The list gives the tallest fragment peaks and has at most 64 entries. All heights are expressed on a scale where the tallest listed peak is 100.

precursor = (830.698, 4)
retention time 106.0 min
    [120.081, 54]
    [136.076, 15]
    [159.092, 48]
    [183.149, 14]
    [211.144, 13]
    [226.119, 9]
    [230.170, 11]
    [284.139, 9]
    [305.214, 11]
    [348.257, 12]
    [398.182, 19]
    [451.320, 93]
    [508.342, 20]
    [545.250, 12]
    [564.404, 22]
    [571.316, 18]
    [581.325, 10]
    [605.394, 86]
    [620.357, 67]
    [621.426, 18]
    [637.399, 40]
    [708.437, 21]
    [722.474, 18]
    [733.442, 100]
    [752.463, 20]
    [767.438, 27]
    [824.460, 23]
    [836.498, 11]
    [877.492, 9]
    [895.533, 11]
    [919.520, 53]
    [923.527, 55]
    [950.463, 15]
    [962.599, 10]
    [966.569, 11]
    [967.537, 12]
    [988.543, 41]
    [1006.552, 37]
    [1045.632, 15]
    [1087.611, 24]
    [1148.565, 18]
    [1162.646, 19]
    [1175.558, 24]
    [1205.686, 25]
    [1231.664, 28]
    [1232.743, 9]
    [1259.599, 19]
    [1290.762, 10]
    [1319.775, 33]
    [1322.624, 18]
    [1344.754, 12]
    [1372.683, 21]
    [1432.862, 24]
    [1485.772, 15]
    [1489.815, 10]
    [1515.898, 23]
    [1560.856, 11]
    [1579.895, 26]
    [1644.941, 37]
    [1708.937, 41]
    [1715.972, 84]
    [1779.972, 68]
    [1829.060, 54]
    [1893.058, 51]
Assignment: [TMTpro]-HEPVGVC[Trioxidation]GQIIPWNFPLLMQAWK[TMTpro]
Confidence: 0.85
PTMs: a TMTpro tag on the N-terminus, trioxidation on C7 and a TMTpro tag on K23
Molecular formula: C142[13C]14H237N33[15N]4O38S2
Monoisotopic mass: 3318.7543 Da
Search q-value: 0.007
Protein: Aldehyde dehydrogenase, mitochondrial (Aldh2, P11884)
Position in protein: 175-197
Taxon: Rattus norvegicus
Fragment annotation:
- 451.320: y1
- 923.527: b6
- 120.081: imm(F)
- 159.092: imm(W)
- 637.399: y2
- 767.438: b4
- 824.460: b5
- 1372.683: b10
- 708.437: y3
- 1259.599: b9
- 398.182: internal PWN
- 571.316: b2
- 1485.772: b11
- 545.250: internal PWNF
- 967.537: y5
- 305.214: whole tag
- 895.533: a6
- 836.498: y4
- 1290.762: y8

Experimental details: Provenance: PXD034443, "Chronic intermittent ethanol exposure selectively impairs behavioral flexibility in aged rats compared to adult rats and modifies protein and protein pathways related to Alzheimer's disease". The sample under study is from Rattus norvegicus. Sample details: material: hippocampus; time: young adult (8 weeks old at start); tmt mix: ethanol gavage and water gavage rats; fraction: 19. The protease used was trypsin. What were the spectra measured on? Q Exactive HF.